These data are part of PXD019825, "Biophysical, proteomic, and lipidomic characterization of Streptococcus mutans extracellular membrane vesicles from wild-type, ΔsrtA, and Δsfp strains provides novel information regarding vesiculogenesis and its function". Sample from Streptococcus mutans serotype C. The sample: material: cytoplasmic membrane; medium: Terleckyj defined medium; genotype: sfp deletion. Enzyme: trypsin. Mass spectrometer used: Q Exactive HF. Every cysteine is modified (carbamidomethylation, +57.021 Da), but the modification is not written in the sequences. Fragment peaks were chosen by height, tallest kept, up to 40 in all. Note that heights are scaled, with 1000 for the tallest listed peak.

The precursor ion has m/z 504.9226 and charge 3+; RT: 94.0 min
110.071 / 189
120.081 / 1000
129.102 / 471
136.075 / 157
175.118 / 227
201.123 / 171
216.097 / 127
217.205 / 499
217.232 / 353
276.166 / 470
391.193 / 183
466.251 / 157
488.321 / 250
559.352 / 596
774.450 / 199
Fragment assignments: y1 +R (175.118); y4 +SLI (488.321); y5 +A (559.352); y7 +SQ (774.450); int(LS) (201.123); int(SQ) (216.097); immonium F (120.081)
Peptide: MMDTFLSQASLIR
Certainty: 0.90
Alternatives: nothing close
Modifications: none
Molecular formula: C65H109N17O20S2
Monoisotopic mass: 1511.7476 Da
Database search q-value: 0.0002
From protein: GntR family transcriptional regulator (IGS65_002930, A0AAX1K4J9)
Residues: 118-130
Precursor neutral mass: 1511.746 Da
Order not shown by the fragments: M1-L6, S7-Q8, S10-I12